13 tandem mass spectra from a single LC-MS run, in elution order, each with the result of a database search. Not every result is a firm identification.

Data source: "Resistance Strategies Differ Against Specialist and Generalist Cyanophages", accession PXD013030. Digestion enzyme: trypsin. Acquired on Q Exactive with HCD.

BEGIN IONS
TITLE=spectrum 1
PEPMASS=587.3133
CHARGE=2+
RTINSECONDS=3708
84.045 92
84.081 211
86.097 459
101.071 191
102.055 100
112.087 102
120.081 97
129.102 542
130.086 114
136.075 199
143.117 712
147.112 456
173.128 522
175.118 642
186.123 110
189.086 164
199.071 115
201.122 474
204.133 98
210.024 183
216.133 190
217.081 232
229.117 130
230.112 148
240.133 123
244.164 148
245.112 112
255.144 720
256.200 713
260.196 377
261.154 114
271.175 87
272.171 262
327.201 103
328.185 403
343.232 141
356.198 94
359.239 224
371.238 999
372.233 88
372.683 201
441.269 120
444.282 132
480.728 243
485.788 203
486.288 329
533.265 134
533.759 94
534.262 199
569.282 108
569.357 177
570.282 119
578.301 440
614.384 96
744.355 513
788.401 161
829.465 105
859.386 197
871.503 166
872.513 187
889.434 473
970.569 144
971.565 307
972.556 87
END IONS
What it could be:
1) SEQSQAVTPVK | 0.80
2) anything else | 0.20
Assignments: 129.102 y1-H2O, 147.112 y1, 578.301 precursor-H2O++, 217.081 b2, 84.081 imm(K-NH3), 101.071 imm(Q), 189.086 a2, 343.232 y3, 444.282 y4, 199.071 b2-H2O, 130.086 y1-NH3, 829.465 y8, 102.055 imm(E), 614.384 y6, 84.045 imm(E-H2O)

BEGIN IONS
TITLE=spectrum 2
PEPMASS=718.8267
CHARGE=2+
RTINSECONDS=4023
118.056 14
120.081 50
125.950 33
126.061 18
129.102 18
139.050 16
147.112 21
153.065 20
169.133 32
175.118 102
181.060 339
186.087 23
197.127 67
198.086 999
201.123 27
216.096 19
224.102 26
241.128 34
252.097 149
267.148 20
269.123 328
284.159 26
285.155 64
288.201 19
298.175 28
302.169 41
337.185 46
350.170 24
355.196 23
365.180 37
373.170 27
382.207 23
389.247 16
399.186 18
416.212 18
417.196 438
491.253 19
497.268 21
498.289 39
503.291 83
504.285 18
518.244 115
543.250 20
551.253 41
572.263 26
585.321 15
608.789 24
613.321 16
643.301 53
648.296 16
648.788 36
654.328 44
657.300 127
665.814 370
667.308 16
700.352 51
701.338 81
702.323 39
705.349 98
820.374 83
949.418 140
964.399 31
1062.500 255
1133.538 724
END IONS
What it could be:
1) SERVTGDEPGTC[Carbamidomethyl]K with an M+1 precursor | 0.25
2) anything else | 0.75
Assignments: 665.814 y12-H2O++, 964.399 y9, 147.112 y1, 129.102 y1-H2O

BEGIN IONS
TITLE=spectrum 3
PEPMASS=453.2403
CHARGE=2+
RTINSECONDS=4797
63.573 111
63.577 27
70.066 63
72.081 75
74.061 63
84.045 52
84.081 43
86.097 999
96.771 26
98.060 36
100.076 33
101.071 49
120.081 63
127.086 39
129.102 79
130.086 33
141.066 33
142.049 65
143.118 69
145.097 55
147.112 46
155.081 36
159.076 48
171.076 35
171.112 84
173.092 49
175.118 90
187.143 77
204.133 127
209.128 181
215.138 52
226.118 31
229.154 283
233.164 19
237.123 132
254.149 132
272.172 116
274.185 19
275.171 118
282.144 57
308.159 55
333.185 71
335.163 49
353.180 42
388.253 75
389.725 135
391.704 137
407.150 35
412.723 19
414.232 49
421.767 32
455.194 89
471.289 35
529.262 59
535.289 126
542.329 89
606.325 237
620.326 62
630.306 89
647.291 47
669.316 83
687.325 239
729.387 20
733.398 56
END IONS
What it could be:
1) GITEQTGAK with an M+1 precursor | 0.95
Bond coverage: 5 of 8
Assignments: 86.097 imm(L/I), 687.325 b7, 254.149 b3-H2O, 275.171 y3, 630.306 b6, 171.112 b2, 669.316 b7-H2O, 129.102 y1-H2O, 143.118 a2, 74.061 imm(T), 529.262 b5, 308.159 y6-H2O++, 84.045 imm(E-H2O), 101.071 imm(Q), 147.112 y1, 84.081 imm(K-NH3), 130.086 y1-NH3

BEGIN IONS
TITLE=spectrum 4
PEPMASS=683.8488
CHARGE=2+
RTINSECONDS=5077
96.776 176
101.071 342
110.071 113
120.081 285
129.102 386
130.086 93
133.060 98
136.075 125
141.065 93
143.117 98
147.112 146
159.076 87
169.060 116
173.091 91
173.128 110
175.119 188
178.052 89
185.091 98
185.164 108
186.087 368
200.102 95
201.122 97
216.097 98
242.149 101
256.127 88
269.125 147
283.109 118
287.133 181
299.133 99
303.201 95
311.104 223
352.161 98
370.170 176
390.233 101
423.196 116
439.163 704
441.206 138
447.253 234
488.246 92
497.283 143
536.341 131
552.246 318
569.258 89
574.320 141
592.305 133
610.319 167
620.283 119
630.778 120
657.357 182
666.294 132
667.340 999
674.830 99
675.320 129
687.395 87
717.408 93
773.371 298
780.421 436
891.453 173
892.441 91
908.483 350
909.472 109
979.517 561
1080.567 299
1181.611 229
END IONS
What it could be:
1) ANTTAQIGYGSK[Formyl]K | 0.90
Bond coverage: 11 of 12
Assignments: 667.340 y6, 979.517 y9, 780.421 y7, 129.102 y1-H2O, 186.087 b2, 908.483 y8, 101.071 imm(Q), 1080.567 y10, 447.253 y4, 1181.611 y11, 287.133 b3, 370.170 b4-H2O, 891.453 y8-NH3, 610.319 y5, 269.125 b3-H2O, 147.112 y1, 441.206 b5-H2O, 592.305 y5-H2O, 136.075 imm(Y), 169.060 b2-NH3, 390.233 y3, 242.149 int. QI, 216.097 int. NT, 200.102 int. AQ, 303.201 y2, 130.086 y1-NH3, 173.091 int. TA

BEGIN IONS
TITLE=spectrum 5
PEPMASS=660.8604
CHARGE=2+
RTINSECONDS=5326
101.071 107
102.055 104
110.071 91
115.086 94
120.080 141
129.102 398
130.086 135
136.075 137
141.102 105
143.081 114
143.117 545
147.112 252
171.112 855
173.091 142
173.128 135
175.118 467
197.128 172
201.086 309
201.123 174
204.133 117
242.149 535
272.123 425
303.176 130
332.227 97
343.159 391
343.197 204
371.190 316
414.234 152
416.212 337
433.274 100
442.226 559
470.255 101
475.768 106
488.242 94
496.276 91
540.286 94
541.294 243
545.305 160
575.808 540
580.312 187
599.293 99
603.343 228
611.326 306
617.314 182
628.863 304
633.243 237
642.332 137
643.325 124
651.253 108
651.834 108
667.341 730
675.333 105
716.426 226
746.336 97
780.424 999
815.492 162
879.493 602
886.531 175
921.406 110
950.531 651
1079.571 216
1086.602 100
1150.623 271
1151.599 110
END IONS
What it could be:
1) VAAEAVLSM[Oxidation]TK[Carbamidomethyl]K | 0.75
2) anything else | 0.25
Assignments: 780.424 y6, 171.112 b2, 667.341 y5, 950.531 y8, 879.493 y7, 442.226 b5, 143.117 a2, 575.808 y10++, 242.149 b3, 272.123 int. AAE, 129.102 y1-H2O, 343.159 int. AAEA, 371.190 b4, 201.086 int. AE, 611.326 y11++, 628.863 precursor-CH4SO++, 147.112 y1, 541.294 b6, 603.343 y5-CH4SO, 716.426 y6-CH4SO, 1079.571 y9, 343.197 a4, 580.312 y4, 886.531 y8-CH4SO, 201.123 int. LS, 815.492 y7-CH4SO, 414.234 a5, 173.091 int. AE-CO, 173.128 int. LS-CO, 130.086 y1-NH3, 143.081 int. AA, 475.768 y8++, 102.055 imm(E), 433.274 y3, 332.227 y2, 115.086 int. AA-CO, 540.286 y9++

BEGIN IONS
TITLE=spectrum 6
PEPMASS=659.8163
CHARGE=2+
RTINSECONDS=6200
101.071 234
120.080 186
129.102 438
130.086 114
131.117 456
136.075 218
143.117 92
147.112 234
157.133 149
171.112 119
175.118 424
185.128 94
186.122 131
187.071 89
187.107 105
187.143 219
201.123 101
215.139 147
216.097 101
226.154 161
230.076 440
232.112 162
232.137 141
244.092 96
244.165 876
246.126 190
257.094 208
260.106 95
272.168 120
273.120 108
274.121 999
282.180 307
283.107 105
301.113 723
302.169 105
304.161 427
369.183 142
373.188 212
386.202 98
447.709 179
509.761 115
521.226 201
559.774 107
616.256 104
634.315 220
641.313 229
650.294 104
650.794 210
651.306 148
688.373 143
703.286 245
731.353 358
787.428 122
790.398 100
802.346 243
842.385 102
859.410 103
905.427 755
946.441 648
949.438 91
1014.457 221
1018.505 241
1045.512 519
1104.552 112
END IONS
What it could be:
1) LC[Carbamidomethyl]VSQGSDLDPK | 0.99
Bond coverage: 6 of 11
Assignments: 274.121 b2, 244.165 y2, 946.441 y9, 1045.512 y10, 129.102 y1-H2O, 731.353 y7, 101.071 imm(Q), 147.112 y1, 373.188 b3, 246.126 a2, 226.154 y2-H2O, 651.306 precursor-NH3++, 130.086 y1-NH3, 273.120 int. SQG, 859.410 y8, 842.385 y8-NH3

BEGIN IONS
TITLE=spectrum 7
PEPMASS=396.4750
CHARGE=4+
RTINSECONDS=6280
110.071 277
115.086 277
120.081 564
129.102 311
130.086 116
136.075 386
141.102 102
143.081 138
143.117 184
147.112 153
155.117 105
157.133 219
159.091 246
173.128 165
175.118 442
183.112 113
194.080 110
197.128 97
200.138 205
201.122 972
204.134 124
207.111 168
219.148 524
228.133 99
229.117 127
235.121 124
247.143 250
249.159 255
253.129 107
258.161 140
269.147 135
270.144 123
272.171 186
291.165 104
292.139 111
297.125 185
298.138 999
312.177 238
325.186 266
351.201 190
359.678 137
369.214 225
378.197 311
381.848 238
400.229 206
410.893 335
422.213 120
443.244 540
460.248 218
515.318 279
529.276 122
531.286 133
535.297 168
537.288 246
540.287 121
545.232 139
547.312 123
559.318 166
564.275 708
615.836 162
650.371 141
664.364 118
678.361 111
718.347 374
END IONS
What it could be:
1) AALPH[Carbamidomethyl]SSIVLHQPR | 0.50
2) anything else | 0.50
Assignments: 443.244 y11+++, 175.118 y1, 410.893 y10+++, 110.071 imm(H), 115.086 a2, 537.288 y4, 400.229 y3, 272.171 y2, 615.836 y10++, 650.371 y5, 143.081 b2, 269.147 y4++, 664.364 y11++

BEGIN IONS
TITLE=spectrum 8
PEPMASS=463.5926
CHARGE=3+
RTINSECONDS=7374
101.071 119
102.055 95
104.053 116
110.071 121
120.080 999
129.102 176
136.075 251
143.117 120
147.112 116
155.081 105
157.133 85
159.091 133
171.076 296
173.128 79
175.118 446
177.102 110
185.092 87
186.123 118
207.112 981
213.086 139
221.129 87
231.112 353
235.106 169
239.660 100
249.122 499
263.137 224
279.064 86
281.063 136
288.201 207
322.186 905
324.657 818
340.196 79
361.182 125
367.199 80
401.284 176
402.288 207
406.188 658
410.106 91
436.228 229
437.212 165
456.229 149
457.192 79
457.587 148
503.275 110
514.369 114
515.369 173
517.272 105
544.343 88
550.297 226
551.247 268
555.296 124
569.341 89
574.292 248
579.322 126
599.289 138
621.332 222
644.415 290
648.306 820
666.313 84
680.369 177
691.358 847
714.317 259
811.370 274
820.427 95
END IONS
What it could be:
1) QAALK[Carbamidomethyl]QAALDFR | 0.80
2) [Carbamidomethyl]-QAALKQAALDFR | 0.05
The peaks do not settle the modification site.
Assignments (best match): 120.080 imm(F), 322.186 y2, 175.118 y1, 550.297 y4, 621.332 y5, 680.369 b6-NH3, 437.212 y3, 457.587 precursor-H2O+++, 101.071 a1, 503.275 y8++, 820.427 y7, 569.341 b5, 367.199 b4-NH3, 340.196 b6-H2O++

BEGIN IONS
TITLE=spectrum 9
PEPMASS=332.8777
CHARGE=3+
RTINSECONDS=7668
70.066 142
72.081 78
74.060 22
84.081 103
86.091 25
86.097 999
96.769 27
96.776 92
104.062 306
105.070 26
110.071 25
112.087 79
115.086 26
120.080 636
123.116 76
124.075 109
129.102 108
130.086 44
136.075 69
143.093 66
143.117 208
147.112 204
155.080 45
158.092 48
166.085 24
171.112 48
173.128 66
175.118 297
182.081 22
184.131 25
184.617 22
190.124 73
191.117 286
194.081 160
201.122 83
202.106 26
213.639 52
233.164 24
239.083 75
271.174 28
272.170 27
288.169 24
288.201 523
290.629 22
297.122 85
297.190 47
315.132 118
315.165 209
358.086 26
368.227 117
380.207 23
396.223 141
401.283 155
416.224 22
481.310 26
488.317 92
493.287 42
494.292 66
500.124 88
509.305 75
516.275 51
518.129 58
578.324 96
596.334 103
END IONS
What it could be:
1) SIRHTLLR with an M+1 precursor | 0.98
Bond coverage: 4 of 7
Assignments: 86.097 imm(L/I), 288.201 y2, 175.118 y1, 401.283 y3, 201.122 b2, 112.087 imm(R-NH3), 173.128 a2, 158.092 y1-NH3, 271.174 y2-NH3, 110.071 imm(H), 74.060 imm(T)

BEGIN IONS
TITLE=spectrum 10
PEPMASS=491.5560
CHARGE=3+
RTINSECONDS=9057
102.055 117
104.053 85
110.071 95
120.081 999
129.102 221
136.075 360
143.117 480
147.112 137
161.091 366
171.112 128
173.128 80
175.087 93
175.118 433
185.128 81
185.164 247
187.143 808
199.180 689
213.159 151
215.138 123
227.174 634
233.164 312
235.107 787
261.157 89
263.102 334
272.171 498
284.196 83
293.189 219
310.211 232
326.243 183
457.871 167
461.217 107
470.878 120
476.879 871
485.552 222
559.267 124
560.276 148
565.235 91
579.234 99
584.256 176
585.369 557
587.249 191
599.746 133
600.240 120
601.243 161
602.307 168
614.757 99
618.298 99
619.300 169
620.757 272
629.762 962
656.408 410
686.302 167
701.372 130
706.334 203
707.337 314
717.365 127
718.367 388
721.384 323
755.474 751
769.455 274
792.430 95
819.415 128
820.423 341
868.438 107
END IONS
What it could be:
1) TLSMIC[Carbamidomethyl]SIQEPR, carrying a calcium ion in place of two protons (+37.947 Da) at an undetermined site | 0.35
2) anything else | 0.65
Assignments: 629.762 y10++, 187.143 a2, 272.171 y2, 175.118 y1, 620.757 y10-H2O++, 485.552 precursor-H2O+++, 457.871 y11+++, 686.302 y11++, 215.138 b2, 104.053 imm(M)

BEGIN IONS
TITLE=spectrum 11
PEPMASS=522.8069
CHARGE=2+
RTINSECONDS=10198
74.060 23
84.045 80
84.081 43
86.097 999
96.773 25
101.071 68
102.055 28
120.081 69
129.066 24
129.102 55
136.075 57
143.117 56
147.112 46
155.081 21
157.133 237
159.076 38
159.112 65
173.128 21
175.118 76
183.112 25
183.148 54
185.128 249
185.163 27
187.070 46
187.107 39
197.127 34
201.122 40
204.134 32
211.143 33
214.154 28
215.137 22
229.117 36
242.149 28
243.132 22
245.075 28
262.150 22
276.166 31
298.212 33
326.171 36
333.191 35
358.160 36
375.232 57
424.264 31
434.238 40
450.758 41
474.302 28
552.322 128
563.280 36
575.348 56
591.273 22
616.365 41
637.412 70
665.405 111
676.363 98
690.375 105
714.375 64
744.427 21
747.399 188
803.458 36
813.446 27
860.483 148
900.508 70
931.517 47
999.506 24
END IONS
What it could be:
1) LAIALETWK | 0.99
Bond coverage: 8 of 8
Assignments: 86.097 imm(L/I), 185.128 b2, 157.133 a2, 747.399 y6, 860.483 y7, 676.363 y5, 84.045 imm(E-H2O), 129.102 y1-H2O, 931.517 y8, 147.112 y1, 84.081 imm(K-NH3), 434.238 y3, 563.280 y4, 333.191 y2, 298.212 b3, 102.055 imm(E), 74.060 imm(T), 243.132 int. LE, 215.137 int. LE-CO

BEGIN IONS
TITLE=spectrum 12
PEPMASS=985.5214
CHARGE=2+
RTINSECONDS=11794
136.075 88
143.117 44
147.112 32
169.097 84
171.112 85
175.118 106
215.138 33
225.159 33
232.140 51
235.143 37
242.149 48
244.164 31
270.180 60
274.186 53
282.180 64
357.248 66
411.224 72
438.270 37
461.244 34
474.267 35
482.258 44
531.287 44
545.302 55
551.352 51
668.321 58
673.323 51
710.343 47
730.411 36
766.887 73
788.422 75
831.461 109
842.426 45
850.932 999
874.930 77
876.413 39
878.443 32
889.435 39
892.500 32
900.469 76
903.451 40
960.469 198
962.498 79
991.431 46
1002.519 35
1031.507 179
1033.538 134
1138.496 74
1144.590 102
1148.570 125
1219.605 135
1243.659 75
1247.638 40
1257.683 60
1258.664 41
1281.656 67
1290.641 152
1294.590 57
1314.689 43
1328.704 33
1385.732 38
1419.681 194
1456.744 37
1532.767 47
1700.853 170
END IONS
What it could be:
1) GLVPAIEAADAMTK[Carbamidomethyl]AAEVR | 0.85
2) anything else | 0.15
Bond coverage: 15 of 18
Assignments: 850.932 y16++, 1419.681 y13, 1700.853 y16, 1290.641 y12, 1219.605 y11, 1033.538 y9, 1148.570 y10, 831.461 y7, 175.118 y1, 171.112 b2, 169.097 int. PA, 962.498 y8, 900.469 y17++, 766.887 y14++, 411.224 int. PAIE, 282.180 int. PAI, 270.180 b3, 545.302 y5, 274.186 y2, 551.352 b6, 1532.767 y14, 710.343 y13++, 842.426 y16-NH3++, 482.258 int. PAIEA, 143.117 a2, 438.270 b5, 730.411 y6, 474.267 y4

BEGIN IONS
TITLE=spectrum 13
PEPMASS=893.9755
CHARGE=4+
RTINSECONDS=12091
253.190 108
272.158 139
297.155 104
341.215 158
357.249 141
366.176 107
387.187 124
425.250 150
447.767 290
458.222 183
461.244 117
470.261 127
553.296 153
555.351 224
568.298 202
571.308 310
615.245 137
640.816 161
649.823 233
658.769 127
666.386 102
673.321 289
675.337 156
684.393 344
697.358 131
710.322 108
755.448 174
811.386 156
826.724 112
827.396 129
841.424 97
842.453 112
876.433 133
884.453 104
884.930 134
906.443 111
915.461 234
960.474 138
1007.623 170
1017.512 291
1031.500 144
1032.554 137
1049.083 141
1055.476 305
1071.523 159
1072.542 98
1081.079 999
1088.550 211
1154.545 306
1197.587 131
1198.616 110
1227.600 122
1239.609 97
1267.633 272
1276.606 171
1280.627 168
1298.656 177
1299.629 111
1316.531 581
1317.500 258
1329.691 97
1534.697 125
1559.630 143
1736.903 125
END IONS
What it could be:
1) TGLDALIAC[Carbamidomethyl]PANTLPAQKPEAEGM[Oxidation]VIPIEPTPLK with an M+1 precursor | 0.85
2) anything else | 0.15
Bond coverage: 15 of 33
Assignments: 1081.079 y20++, 684.393 b7, 571.308 b6, 447.767 y8++, 915.461 b9, 555.351 y5, 458.222 b5, 1298.656 b13, 1007.623 y9, 1280.627 b13-H2O, 553.296 b6-H2O, 425.250 int. PAQK, 1049.083 y20-CH4SO++, 357.249 y3, 272.158 b3, 1032.554 y19++, 1197.587 b12, 1736.903 y16, 387.187 b4, 297.155 int. PAQ, 666.386 b7-H2O